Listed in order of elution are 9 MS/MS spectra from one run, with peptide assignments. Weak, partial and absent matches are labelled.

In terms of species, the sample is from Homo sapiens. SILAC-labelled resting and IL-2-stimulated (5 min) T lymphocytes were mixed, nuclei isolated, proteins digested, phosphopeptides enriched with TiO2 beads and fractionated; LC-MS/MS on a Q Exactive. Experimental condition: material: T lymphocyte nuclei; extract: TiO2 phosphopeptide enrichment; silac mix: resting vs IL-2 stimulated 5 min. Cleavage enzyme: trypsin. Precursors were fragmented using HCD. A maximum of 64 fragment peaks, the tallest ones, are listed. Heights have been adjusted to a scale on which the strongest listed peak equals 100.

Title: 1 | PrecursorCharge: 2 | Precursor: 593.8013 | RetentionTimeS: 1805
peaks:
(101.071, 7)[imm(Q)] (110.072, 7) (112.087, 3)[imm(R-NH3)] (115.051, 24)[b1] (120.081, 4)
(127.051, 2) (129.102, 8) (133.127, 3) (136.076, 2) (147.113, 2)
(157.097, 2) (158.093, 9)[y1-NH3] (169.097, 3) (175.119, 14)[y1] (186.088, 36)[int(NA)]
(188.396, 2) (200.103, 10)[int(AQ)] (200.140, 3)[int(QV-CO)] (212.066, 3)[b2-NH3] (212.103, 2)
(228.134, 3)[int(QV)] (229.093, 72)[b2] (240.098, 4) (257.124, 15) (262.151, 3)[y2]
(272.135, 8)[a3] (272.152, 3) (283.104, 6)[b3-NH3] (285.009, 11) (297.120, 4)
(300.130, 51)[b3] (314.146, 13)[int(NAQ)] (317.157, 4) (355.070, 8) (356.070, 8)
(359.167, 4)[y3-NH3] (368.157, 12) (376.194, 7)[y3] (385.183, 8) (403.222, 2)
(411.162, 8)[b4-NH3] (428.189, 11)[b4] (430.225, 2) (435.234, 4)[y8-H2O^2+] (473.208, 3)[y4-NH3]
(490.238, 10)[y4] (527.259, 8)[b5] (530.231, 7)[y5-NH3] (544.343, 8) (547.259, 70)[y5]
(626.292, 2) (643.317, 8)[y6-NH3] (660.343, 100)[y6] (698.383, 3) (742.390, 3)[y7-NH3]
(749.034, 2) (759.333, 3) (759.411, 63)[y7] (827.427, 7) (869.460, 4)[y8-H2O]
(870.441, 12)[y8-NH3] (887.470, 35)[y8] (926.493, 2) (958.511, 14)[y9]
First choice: (carb)-ANAQVLGNNSR [0.99]
Formula: C46H79N19O18 | Order not shown by the fragments: none

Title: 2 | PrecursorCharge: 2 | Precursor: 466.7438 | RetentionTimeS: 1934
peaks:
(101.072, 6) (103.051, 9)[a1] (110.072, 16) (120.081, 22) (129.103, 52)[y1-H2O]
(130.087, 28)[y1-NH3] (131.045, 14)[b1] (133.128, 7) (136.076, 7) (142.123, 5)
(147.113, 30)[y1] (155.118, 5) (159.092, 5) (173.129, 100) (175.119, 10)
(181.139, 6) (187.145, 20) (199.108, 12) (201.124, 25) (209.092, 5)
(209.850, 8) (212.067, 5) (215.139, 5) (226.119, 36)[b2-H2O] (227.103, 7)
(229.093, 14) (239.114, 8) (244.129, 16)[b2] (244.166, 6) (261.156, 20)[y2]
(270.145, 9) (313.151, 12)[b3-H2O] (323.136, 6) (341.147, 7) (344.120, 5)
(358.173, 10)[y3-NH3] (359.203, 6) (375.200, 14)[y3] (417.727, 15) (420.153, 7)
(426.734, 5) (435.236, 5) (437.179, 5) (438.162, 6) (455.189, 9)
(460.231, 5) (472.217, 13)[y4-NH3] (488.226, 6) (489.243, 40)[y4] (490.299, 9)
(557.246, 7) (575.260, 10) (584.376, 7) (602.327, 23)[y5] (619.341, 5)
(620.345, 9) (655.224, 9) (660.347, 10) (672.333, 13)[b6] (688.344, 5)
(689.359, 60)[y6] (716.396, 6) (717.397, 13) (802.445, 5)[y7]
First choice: (carb)-SLSLNNNK [0.99]
Formula: C37H65N13O15 | Order not shown by the fragments: none

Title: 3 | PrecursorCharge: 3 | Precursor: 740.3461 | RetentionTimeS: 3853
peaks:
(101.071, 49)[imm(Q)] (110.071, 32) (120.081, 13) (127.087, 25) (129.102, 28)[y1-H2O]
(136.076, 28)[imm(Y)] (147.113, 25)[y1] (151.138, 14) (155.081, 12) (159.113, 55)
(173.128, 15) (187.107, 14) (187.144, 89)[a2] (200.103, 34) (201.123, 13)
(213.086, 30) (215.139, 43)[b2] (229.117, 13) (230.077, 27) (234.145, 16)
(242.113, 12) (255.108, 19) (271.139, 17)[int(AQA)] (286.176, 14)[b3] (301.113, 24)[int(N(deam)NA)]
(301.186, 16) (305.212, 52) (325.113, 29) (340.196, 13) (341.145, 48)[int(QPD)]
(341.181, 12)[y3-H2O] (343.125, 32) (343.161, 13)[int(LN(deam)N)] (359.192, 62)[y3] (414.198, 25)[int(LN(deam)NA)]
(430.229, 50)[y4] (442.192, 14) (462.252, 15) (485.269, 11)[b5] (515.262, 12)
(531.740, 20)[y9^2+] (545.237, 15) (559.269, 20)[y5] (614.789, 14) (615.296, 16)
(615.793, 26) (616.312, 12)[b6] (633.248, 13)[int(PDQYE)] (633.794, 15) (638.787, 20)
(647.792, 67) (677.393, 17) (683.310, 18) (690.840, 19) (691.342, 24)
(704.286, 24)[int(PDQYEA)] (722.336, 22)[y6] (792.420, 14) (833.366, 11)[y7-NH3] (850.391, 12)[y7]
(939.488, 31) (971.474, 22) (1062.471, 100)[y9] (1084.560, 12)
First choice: TLAQAMLN(deam)NAQPDQYEAPDK [0.40]; else TLAQAMLNN(deam)AQPDQYEAPDK [0.40]; else TLAQAMLNNAQ(deam)PDQYEAPDK [0.20]
These differ only in where the modification sits.

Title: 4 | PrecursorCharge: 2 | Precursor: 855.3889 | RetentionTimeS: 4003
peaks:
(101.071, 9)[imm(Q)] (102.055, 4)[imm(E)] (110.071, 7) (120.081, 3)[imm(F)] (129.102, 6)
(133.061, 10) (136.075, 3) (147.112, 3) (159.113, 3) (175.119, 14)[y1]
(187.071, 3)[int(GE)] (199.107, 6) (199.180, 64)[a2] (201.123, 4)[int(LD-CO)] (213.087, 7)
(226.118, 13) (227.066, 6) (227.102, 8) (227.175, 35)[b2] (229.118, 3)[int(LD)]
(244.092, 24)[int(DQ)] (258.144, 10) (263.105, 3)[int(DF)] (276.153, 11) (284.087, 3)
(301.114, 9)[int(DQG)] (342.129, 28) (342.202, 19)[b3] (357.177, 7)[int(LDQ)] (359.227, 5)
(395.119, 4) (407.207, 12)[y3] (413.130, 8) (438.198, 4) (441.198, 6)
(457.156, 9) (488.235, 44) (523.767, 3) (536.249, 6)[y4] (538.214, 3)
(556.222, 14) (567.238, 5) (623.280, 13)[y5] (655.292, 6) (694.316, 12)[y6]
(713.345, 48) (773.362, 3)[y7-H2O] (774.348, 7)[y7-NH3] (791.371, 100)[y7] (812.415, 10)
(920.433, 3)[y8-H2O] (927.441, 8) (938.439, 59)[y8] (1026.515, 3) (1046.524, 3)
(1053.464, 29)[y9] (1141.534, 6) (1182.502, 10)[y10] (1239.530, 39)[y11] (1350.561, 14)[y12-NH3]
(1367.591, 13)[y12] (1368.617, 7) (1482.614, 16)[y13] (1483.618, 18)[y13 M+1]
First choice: ILDQGEDFPASEMTR with an M+1 precursor [0.90]
Formula: C72H113N19O27S | Order not shown by the fragments: M13-T14

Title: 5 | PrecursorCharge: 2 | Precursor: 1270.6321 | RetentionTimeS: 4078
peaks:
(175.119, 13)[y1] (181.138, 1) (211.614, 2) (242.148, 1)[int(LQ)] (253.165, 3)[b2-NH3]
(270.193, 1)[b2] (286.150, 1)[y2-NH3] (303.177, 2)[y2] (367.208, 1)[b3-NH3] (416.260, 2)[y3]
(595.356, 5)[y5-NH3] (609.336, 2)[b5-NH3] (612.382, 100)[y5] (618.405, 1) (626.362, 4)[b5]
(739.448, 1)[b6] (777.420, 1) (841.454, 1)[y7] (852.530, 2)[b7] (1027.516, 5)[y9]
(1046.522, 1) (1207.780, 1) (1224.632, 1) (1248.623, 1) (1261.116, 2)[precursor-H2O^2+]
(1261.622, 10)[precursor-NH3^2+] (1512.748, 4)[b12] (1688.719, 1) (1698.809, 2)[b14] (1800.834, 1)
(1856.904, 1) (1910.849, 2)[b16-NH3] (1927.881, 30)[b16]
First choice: LRNIELIC(cam)QENEGENDPVLQR with an M+1 precursor [0.90]
Formula: C105H175N33O38S | Order not shown by the fragments: L1-R2, N3-E5, C8-E12, G13-E14, N15-D16, P17-V18

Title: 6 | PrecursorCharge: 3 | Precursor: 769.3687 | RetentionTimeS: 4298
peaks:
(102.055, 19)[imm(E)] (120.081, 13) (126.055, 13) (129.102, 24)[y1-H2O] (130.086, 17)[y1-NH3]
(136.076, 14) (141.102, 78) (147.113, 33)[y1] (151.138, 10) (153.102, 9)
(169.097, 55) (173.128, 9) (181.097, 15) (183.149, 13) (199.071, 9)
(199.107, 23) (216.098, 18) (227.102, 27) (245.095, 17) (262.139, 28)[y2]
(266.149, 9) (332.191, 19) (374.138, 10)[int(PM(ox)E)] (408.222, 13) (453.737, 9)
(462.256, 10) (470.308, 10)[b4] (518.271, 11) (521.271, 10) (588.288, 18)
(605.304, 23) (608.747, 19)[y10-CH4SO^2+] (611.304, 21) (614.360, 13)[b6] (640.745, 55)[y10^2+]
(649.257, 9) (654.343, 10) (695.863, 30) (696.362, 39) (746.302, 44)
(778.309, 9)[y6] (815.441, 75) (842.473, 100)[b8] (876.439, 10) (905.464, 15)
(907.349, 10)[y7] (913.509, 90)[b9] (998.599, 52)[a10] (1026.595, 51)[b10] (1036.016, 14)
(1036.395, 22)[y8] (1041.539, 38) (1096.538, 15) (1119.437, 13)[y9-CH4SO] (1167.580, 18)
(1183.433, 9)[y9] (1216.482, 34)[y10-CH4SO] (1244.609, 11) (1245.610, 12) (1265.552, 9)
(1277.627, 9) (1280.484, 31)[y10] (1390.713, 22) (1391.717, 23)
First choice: SRILGSLDALPM(ox)EEEEEEDK [0.90]
Formula: C95H156N24O40S | Order not shown by the fragments: S1-L4, G5-S6, L7-D8

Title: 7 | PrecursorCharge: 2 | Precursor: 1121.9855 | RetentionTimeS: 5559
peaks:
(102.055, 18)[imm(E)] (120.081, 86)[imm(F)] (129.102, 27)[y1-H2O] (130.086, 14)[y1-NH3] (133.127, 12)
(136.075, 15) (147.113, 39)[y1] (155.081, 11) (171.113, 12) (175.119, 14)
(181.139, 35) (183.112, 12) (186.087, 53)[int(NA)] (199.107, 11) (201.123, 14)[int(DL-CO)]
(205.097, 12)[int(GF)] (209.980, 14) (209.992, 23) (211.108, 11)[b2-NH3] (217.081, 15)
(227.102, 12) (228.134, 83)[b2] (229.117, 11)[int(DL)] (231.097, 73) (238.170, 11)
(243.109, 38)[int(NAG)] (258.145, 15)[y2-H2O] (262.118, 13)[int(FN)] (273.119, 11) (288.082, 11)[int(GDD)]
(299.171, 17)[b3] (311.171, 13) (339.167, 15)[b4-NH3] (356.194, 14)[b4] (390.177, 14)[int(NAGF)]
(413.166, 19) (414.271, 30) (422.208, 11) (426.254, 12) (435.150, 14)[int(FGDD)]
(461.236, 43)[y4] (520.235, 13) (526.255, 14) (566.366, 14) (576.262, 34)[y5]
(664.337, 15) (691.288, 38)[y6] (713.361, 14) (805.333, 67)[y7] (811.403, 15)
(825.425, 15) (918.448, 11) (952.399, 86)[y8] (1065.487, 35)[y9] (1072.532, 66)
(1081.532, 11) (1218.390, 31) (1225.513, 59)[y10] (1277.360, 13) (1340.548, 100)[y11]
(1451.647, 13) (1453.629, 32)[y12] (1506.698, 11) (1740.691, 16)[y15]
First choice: INAGFGDDLN(deam)C(cam)IFNDDNAEK [0.99]
Formula: C94H139N25O37S | Order not shown by the fragments: I1-N2, G6-D8, N17-E19

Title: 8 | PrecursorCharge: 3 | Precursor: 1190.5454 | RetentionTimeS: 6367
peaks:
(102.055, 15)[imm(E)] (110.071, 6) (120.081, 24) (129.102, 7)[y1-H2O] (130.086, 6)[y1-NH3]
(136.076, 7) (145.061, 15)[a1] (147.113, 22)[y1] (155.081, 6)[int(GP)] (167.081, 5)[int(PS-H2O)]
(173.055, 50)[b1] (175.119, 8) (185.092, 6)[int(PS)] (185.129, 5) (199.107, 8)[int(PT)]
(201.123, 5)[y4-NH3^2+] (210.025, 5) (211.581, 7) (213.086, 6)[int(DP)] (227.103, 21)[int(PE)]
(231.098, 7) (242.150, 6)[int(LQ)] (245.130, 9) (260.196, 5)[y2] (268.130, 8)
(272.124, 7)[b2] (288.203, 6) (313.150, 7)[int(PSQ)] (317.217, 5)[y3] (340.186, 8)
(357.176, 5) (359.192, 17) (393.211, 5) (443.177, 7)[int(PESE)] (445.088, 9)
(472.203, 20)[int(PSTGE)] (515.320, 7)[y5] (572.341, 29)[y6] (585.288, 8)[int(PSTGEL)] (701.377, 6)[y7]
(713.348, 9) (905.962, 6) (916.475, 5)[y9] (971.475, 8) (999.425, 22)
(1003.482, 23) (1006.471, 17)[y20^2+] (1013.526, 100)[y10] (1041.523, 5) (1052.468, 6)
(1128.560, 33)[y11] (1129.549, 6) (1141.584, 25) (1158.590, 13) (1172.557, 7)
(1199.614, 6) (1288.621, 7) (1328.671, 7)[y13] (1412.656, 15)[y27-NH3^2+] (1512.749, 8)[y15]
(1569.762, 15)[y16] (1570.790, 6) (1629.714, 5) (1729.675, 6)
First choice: (carb)-EVDPSTGELQSLQMPESEGPSSLDPSQEGPTGLK [0.90]
Formula: C148H237N39O61S | Order not shown by the fragments: D3-M14, P15-E18, P20-S21, S22-L23, S26-Q27, P30-T31

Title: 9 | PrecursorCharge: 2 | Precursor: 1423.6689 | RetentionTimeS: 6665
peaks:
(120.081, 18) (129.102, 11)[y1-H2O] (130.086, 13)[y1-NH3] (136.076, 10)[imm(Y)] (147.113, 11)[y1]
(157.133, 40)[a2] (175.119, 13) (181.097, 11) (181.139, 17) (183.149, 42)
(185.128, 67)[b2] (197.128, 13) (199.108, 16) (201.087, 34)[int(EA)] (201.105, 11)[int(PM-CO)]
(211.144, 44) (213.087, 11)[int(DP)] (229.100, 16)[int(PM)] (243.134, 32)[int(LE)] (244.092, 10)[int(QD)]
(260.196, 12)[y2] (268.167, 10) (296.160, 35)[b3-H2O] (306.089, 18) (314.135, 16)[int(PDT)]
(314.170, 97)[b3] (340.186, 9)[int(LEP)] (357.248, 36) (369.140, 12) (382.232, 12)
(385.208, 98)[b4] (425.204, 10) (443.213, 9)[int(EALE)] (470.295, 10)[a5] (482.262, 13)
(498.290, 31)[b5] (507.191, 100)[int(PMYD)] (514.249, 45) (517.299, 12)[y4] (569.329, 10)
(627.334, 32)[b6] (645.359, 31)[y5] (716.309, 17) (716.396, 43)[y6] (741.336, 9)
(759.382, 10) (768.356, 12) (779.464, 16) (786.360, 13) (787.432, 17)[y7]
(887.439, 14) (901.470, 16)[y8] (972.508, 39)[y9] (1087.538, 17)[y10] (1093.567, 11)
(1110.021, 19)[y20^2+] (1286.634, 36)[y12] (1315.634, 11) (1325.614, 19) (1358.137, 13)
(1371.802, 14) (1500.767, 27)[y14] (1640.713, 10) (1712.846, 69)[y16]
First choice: ALEALEPMYDPDTLAQDANAAQQELK with an M+1 precursor [0.90]
Formula: C122H193N31O45S | Order not shown by the fragments: A1-L2, P7-D10, P11-D12, T13-L14, A15-Q16, Q23-E24